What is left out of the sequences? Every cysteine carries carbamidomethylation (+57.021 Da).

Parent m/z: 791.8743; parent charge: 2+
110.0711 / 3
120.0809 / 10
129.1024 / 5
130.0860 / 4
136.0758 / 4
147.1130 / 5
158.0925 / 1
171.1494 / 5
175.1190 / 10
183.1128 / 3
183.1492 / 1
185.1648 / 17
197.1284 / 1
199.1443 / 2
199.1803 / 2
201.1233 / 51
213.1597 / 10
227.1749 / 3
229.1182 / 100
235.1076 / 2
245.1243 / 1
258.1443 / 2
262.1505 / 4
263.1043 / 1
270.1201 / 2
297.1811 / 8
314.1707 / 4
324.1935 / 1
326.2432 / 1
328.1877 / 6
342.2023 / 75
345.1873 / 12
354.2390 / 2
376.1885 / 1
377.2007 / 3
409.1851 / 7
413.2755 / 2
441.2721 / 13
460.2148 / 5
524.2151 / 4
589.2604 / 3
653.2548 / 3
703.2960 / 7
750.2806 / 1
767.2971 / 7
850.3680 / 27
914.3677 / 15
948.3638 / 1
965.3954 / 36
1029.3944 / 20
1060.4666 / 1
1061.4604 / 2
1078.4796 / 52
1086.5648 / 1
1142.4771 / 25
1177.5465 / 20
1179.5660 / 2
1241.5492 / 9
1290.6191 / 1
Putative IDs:
* DLLVLDFNEDM(+15.99)SR	confident, 99%
Calculated monoisotopic mass: 1581.7345 Da | Mass error: -0.3 ppm | Intensity explained: 90% | Bonds covered: 11 of 12 | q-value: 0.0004 | Measured neutral mass: 1581.734 Da | Residues whose order the peaks leave open: D1-L2
What each peak is:
* 229.1182 = b2
* 342.2023 = b3
* 1078.4796 = y9-CH4SO
* 201.1233 = a2
* 965.3954 = y8-CH4SO
* 850.3680 = y7-CH4SO
* 1142.4771 = y9
* 1029.3944 = y8
* 1177.5465 = y10-CH4SO
* 185.1648 = internal LV-CO
* 914.3677 = y7
* 441.2721 = b4
* 345.1873 = y3-CH4SO
* 213.1597 = internal LV
* 120.0809 = immonium F
* 175.1190 = y1
* 1241.5492 = y10
* 409.1851 = y3
* 703.2960 = y6-CH4SO
* 767.2971 = y6
* 328.1877 = internal VLD
* 460.2148 = y4-CH4SO
* 262.1505 = y2
* 524.2151 = y4
* 653.2548 = y5
* 589.2604 = y5-CH4SO
* 227.1749 = internal LL
* 235.1076 = internal DF-CO
* 413.2755 = a4
* 199.1803 = internal LL-CO
* 324.1935 = b3-H2O
* 158.0925 = y1-NH3
* 326.2432 = internal LLV
* 245.1243 = y2-NH3
* 376.1885 = internal LDF
* 263.1043 = internal DF

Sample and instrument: The study's record names Spodoptera frugiperda and Trichoplusia ni. Sample conditions: strain: Sf21; material: cells; extract: tryptic peptides, high pH reversed-phase prefractionated; method: MaxQuant Andromeda peak list, HCD FTMS. Digestion protease: trypsin. Fragment peaks have been charge-reduced to 1+ wherever their charge could be determined.